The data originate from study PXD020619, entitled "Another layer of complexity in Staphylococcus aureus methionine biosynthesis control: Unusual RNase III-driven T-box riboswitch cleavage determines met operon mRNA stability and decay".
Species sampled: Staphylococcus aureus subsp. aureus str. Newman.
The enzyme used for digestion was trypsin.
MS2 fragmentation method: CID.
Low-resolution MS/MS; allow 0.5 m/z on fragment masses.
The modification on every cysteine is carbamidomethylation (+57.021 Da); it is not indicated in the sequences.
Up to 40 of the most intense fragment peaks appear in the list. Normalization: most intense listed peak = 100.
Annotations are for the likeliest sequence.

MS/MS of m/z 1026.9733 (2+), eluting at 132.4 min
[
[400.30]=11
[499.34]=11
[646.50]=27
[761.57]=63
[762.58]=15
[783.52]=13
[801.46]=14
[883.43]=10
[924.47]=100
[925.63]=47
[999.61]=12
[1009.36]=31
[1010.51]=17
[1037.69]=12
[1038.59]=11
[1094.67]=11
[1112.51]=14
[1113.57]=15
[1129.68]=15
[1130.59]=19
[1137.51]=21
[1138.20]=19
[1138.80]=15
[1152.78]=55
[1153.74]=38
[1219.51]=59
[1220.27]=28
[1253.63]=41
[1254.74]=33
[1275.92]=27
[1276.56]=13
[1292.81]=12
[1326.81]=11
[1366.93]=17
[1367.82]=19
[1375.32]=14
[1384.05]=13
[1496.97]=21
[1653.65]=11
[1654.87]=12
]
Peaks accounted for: {"y3": 400.30, "y4": 499.34, "y5": 646.50, "y6": 761.57, "y6 isotope": 762.58, "b7-17": 783.52, "b8-18": 883.43, "y7": 924.47, "y7 isotope": 925.63, "b9-17": 999.61, "y8": 1037.69, "b10-17": 1112.51, "b10": 1129.68, "y9": 1152.78, "y9 isotope": 1153.74, "y10": 1253.63, "y10 isotope": 1254.74, "b11": 1292.81, "y11": 1366.93, "b14": 1653.65}
Top candidate: NANEEELTDIYDFVQSR[Label:13C(6)15N(4)] [near certain]
Calculated monoisotopic mass: 2051.9311 Da
Precursor mass error: +0.4 ppm
Matched intensity: 59%
Source protein: UPF0435 protein SAV1880 (SAV1880, Q99T01)
Residues: 31-47
Order not fixed by the main ion series: N1-E6, Q15-R17